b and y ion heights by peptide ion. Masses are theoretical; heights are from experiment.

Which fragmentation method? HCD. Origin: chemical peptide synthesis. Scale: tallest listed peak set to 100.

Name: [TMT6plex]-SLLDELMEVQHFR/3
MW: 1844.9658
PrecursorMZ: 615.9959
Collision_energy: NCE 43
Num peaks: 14
175.119 26 y1
230.127 4 y3++
317.202 27 b1
322.187 17 y2
430.286 41 b2
459.246 14 y3
543.370 24 b3
587.305 18 y4
658.397 100 b4
686.373 20 y5
787.440 68 b5
815.416 21 y6
900.524 17 b6
946.456 16 y7

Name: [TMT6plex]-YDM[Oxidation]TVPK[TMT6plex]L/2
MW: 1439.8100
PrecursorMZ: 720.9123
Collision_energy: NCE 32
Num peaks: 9
393.234 18 b1
508.260 59 b2
586.413 100 y3
655.365 18 b7++
685.481 29 y4
756.344 12 b4
786.529 12 y5
855.412 29 b5
933.564 12 y6

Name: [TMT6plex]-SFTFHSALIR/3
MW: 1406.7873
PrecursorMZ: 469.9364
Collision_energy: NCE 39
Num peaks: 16
175.119 37 y1
288.203 4 y2
317.202 22 b1
348.711 9 y6++
401.287 10 y3
425.226 3 b5++
464.271 48 b2
468.742 7 b6++
472.324 30 y4
504.261 3 b7++
546.303 3 y9++
559.356 100 y5
565.318 87 b3
696.415 21 y6
712.387 37 b4
843.484 4 y7

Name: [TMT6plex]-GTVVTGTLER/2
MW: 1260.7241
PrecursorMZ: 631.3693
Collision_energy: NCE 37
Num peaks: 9
175.119 100 y1
287.192 16 b1
304.162 7 y2
388.239 37 b2
417.246 5 y3
487.308 68 b3
518.293 3 y4
575.315 10 y5
586.376 52 b4

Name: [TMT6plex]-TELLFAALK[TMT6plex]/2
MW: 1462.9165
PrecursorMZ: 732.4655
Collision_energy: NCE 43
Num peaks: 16
331.218 27 b1
376.276 55 y1
460.260 100 b2
489.360 28 y2
560.397 26 y3
573.345 71 b3
631.434 22 y4
686.429 51 b4
778.502 18 y5
833.497 26 b5
891.586 7 y6
904.534 20 b6
975.571 10 b7
1004.671 3 y7
1088.655 2 b8
1133.713 2 y8

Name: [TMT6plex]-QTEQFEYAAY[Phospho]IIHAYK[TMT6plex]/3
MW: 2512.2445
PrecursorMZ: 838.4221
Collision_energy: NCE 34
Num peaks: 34
120.081 8 F immonium
358.229 12 b1
374.221 73 y4++
376.276 41 y1
430.763 12 y5++
459.276 6 b2
487.305 6 y6++
539.339 71 y2
588.319 11 b3
608.820 11 y7++
610.376 100 y3
644.339 13 y8++
679.857 10 y9++
716.378 22 b4
747.435 77 y4
761.389 7 y10++
860.519 31 y5
863.446 13 b5
899.444 2 y12++
952.445 11 b13++
973.603 8 y6
987.964 9 b14++
992.489 37 b6
1069.495 2 b15++
1078.519 2 y15++
1155.552 16 b7
1216.633 3 y7
1226.589 16 b8
1287.670 2 y8
1297.626 5 b9
1358.707 2 y9
1540.656 4 b10
1653.740 3 b11
1766.824 1 b12

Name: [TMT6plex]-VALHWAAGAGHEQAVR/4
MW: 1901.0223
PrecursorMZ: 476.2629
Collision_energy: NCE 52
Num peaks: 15
175.119 26 y1
274.187 4 y2
325.713 9 b4++
329.239 57 b1
345.224 8 y3
370.196 4 y6++
400.276 100 b2
418.753 4 b5++
454.271 4 b6++
473.283 13 y4
513.360 53 b3
602.326 15 y5
650.419 9 b4
739.385 2 y6
796.406 4 y7

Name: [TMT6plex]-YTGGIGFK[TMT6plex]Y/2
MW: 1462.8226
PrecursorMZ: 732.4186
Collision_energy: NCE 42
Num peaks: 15
393.234 70 b1
494.281 32 b2
539.339 48 y2
551.303 31 b3
608.324 100 b4
641.882 5 b8++
686.407 25 y3
721.408 37 b5
743.429 61 y4
778.430 50 b6
856.513 10 y5
913.534 13 y6
925.498 20 b7
970.556 26 y7
1071.604 30 y8

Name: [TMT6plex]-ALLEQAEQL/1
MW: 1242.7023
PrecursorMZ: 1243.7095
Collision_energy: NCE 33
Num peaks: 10
260.160 3 y2
301.207 47 b1
414.291 88 b2
527.375 76 b3
588.299 2 y5
656.418 100 b4
784.477 88 b5
855.514 59 b6
984.556 59 b7
1112.615 28 b8

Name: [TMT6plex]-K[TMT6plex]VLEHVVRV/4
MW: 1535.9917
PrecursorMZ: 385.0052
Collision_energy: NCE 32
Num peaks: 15
236.666 1 y4++
274.187 20 y2
294.218 6 b1++
305.195 8 y5++
343.752 25 b2++
355.899 11 b5+++
373.256 57 y3
388.922 1 b6+++
400.294 36 b3++
464.815 100 b4++
472.324 40 y4
533.345 18 b5++
609.383 7 y5
738.426 2 y6
928.623 2 b4

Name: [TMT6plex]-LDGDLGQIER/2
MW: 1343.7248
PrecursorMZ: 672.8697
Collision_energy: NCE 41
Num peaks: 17
175.119 76 y1
304.162 9 y2
343.254 16 b1
417.246 6 y3
458.281 37 b2
515.303 7 b3
545.304 3 y4
602.326 11 y5
630.330 97 b4
715.410 100 y6
743.414 24 b5
800.435 35 b6
830.437 3 y7
887.458 52 y8
928.494 34 b7
1002.485 14 y9
1041.578 3 b8

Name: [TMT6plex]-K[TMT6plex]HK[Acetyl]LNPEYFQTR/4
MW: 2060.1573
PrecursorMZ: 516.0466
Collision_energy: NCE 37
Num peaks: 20
175.119 7 y1
276.167 5 y2
294.218 2 b1++
298.869 14 b3+++
336.564 6 b4+++
362.747 20 b2++
374.578 35 b5+++
404.225 13 y3
406.929 8 b6+++
447.800 44 b3++
470.730 8 y7++
504.342 22 b4++
551.294 24 y4
561.363 100 b5++
587.428 2 b1
609.890 1 b6++
674.411 8 b7++
714.357 41 y5
843.400 7 y6
940.452 7 y7

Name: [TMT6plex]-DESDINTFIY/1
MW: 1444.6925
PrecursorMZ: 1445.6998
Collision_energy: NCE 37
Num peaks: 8
345.197 13 b1
474.240 12 b2
561.272 7 b3
676.299 100 b4
789.383 14 b5
903.426 26 b6
1004.473 9 b7
1151.542 3 b8